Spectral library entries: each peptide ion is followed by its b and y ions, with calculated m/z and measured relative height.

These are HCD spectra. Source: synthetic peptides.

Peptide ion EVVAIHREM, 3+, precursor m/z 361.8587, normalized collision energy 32
pk 150.058 3 y1
pk 229.118 1 b2
pk 286.634 49 y4++
pk 343.176 19 y5++
pk 378.695 21 y6++
pk 428.229 7 y7++
pk 435.202 20 y3
pk 572.261 100 y4
pk 685.345 33 y5
pk 756.382 31 y6
pk 855.451 2 y7

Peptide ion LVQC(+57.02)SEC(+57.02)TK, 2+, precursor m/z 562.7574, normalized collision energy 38
pk 147.113 46 y1
pk 213.160 42 b2
pk 248.160 30 y2
pk 408.191 75 y3
pk 537.234 25 y4
pk 624.266 100 y5
pk 784.296 99 y6
pk 912.355 83 y7
pk 1011.423 14 y8

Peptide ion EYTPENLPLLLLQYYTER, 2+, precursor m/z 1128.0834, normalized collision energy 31
pk 175.119 9 y1
pk 293.113 9 b2
pk 304.162 3 y2
pk 394.161 3 b3
pk 405.209 7 y3
pk 491.214 2 b4
pk 568.273 9 y4
pk 620.256 1 b5
pk 704.895 1 y11++
pk 731.336 11 y5
pk 734.299 1 b6
pk 761.437 1 y12++
pk 847.383 2 b7
pk 859.394 12 y6
pk 931.507 1 y15++
pk 944.436 1 b8
pk 972.479 17 y7
pk 1057.520 1 b9
pk 1085.563 17 y8
pk 1170.604 1 b10
pk 1198.647 10 y9
pk 1283.688 1 b11
pk 1311.731 5 y10
pk 1408.783 100 y11
pk 1521.868 8 y12
pk 1635.911 5 y13
pk 1764.953 2 y14
pk 1862.006 6 y15
pk 1963.053 1 y16

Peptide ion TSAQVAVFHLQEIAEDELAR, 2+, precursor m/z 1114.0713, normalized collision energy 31
pk 175.119 27 y1
pk 189.087 12 b2
pk 246.156 7 y2
pk 260.124 8 b3
pk 359.240 17 y3
pk 388.183 62 b4
pk 487.251 41 b5
pk 488.283 61 y4
pk 558.288 58 b6
pk 603.310 24 y5
pk 657.357 32 b7
pk 712.362 25 y12++
pk 732.352 15 y6
pk 785.897 24 y13++
pk 803.389 40 y7
pk 804.425 26 b8
pk 835.431 19 y14++
pk 870.949 29 y15++
pk 916.473 27 y8
pk 920.484 15 y16++
pk 941.484 36 b9
pk 984.513 9 y17++
pk 1020.031 12 y18++
pk 1045.516 29 y9
pk 1054.568 27 b10
pk 1063.547 4 y19++
pk 1173.575 69 y10
pk 1182.627 13 b11
pk 1286.659 75 y11
pk 1311.669 12 b12
pk 1423.718 98 y12
pk 1495.790 5 b14
pk 1570.786 100 y13
pk 1624.833 3 b15
pk 1669.854 29 y14
pk 1739.860 7 b16
pk 1740.891 36 y15
pk 1839.960 5 y16

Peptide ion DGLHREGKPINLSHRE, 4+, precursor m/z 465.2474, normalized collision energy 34
pk 148.060 35 y1
pk 173.056 7 b2
pk 221.114 8 y3++
pk 264.630 12 y4++
pk 286.140 2 b3
pk 290.154 4 b5++
pk 290.159 4 y7+++
pk 304.162 9 y2
pk 321.172 6 y5++
pk 322.510 4 y8+++
pk 354.675 2 b6++
pk 368.537 2 b10+++
pk 378.193 6 y6++
pk 383.186 2 b7++
pk 384.216 2 y10+++
pk 406.551 3 b11+++
pk 423.199 3 b4
pk 434.735 2 y7++
pk 441.220 48 y3
pk 444.246 8 b12+++
pk 447.233 19 b8++
pk 473.256 4 b13+++
pk 479.264 9 y12+++
pk 483.262 16 y8++
pk 518.943 3 b14+++
pk 524.950 31 y13+++
pk 528.253 100 y4
pk 552.301 19 b10++
pk 562.645 13 y14+++
pk 575.820 8 y10++
pk 579.300 6 b5
pk 581.652 30 y15+++
pk 609.323 20 b11++
pk 640.341 5 y11++
pk 641.337 31 y5
pk 755.379 26 y6
pk 765.364 3 b7
pk 868.464 3 y7
pk 893.459 5 b8
pk 965.516 3 y8

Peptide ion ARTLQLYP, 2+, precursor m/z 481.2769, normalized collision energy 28
pk 116.071 100 y1
pk 228.146 2 b2
pk 279.134 17 y2
pk 285.672 14 b5++
pk 342.214 4 b6++
pk 442.277 5 b4
pk 570.336 51 b5
pk 683.420 96 b6
pk 734.408 2 y6
pk 846.483 63 b7

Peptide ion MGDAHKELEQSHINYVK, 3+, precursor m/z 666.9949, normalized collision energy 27
pk 147.113 67 y1
pk 189.069 4 b2
pk 246.181 19 y2
pk 304.096 25 b3
pk 375.133 7 b4
pk 387.219 20 y6++
pk 409.245 6 y3
pk 430.735 11 y7++
pk 441.711 5 b8++
pk 494.764 17 y8++
pk 506.232 19 b9++
pk 512.192 27 b5
pk 523.287 18 y4
pk 559.285 4 y9++
pk 570.261 24 b10++
pk 613.777 5 b11++
pk 615.828 13 y10++
pk 636.372 30 y5
pk 640.287 13 b6
pk 680.349 23 y11++
pk 682.307 31 b12++
pk 738.849 25 b13++
pk 744.396 59 y12++
pk 769.330 6 b7
pk 773.430 24 y6
pk 795.870 46 b14++
pk 812.926 55 y13++
pk 848.444 24 y14++
pk 860.462 45 y7
pk 877.402 100 b15++
pk 882.414 6 b8
pk 905.958 7 y15++
pk 926.936 100 b16++
pk 934.469 67 y16++
pk 988.521 16 y8
pk 1011.456 20 b9
pk 1139.515 5 b10

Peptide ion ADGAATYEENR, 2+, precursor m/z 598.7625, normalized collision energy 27
pk 175.119 3 y1
pk 187.071 16 b2
pk 244.093 48 b3
pk 289.162 9 y2
pk 315.130 34 b4
pk 355.659 2 y5++
pk 386.167 14 b5
pk 406.183 3 y6++
pk 418.204 11 y3
pk 441.701 5 y7++
pk 477.220 1 y8++
pk 487.215 5 b6
pk 505.731 5 y9++
pk 547.247 28 y4
pk 563.244 1 y10++
pk 650.278 2 b7
pk 710.310 63 y5
pk 779.321 1 b8
pk 811.358 100 y6
pk 882.395 95 y7
pk 953.432 9 y8
pk 1010.454 21 y9
pk 1125.481 2 y10